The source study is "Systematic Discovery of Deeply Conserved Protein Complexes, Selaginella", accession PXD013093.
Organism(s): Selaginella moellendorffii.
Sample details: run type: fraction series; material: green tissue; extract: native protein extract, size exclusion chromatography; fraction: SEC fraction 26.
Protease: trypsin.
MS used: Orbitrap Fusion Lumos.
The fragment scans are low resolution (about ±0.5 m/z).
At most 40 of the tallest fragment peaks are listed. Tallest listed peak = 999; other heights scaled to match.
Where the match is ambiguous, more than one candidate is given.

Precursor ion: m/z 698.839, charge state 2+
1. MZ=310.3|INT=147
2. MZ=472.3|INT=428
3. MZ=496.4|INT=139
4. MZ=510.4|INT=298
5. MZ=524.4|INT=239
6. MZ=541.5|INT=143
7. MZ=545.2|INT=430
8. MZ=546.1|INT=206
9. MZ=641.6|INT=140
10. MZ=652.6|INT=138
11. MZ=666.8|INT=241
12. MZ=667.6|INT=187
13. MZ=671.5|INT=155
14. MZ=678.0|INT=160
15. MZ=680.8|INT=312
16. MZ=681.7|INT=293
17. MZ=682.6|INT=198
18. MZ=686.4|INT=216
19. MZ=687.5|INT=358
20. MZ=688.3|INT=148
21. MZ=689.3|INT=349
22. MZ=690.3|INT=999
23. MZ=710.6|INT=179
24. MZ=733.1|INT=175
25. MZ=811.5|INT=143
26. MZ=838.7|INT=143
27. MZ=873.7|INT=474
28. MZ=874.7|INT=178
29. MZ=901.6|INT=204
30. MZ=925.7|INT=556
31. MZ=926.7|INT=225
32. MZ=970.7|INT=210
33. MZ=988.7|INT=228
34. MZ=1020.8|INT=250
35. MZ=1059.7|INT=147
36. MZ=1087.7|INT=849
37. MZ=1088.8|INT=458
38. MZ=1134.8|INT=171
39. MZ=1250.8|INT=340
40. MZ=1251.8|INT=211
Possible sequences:
* RAEDGWWSVYK - secure
PTMs: none
Molecular formula: C65H89N17O18
Bonds covered: 6 of 10
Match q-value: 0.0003
Identified fragments: precursor-H2O++ (690.3), b9 (1087.7), y7 (925.7), b9 iso1 (1088.8), b4 (472.3), b10 (1250.8), b8 (988.7), y7 iso1 (926.7), b10 iso1 (1251.8), b8-H2O (970.7), b7 (901.6), y5 (682.6), a9 (1059.7), y2 (310.3), y4 (496.4)